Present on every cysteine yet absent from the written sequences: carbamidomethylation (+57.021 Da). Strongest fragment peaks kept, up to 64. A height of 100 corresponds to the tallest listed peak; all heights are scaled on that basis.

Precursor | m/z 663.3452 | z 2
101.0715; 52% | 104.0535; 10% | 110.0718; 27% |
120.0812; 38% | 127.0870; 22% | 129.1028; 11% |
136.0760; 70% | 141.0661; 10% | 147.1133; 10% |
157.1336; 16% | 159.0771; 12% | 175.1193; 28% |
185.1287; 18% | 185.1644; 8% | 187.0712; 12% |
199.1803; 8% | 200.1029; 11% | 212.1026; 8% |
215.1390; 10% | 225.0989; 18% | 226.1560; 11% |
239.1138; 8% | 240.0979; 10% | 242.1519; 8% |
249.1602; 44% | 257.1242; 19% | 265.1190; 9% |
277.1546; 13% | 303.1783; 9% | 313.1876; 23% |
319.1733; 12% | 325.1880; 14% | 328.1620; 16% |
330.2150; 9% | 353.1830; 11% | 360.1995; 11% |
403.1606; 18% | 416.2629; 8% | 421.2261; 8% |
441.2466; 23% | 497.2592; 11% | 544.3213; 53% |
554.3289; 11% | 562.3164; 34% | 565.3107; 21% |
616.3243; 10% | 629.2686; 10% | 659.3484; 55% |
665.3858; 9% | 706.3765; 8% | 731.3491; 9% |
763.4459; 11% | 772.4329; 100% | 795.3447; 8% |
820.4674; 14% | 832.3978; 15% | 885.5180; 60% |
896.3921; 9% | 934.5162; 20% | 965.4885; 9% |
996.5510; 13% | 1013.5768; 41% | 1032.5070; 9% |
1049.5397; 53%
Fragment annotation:
mz,ion
175.1193,y1+ +R
319.1733,y3+ +GS
565.3107,y5+ +FV
763.4459,y7+ +VV
820.4674,y8+ +G
934.5162,y9+ +N
1049.5397,y10+ +D
277.1546,b2+ +YL
1032.5070,y10-NH3+
249.1602,a2+
120.0812,immonium F
136.0760,immonium Y
Best match: YLDNGVVFVGSR (99%)
Mods: none | Formula: C60H92N16O18 | Theoretical neutral mass: 1324.6776 Da | Mass error: -1.3 ppm | Share of listed intensity explained: 26% | Backbone bonds with an ion: 7 of 11 | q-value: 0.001 | Specificity: one end was not made by the enzyme | Residues whose order the peaks leave open: Y1-L2, F8-V9, G10-S11

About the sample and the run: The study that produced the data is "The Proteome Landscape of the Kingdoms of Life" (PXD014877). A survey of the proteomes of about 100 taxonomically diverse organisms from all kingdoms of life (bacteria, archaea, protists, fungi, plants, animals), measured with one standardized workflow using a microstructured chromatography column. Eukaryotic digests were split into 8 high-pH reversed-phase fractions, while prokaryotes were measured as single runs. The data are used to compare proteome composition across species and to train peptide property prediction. The enzyme used for digestion was trypsin. Instrument and fragmentation method: Q Exactive, HCD.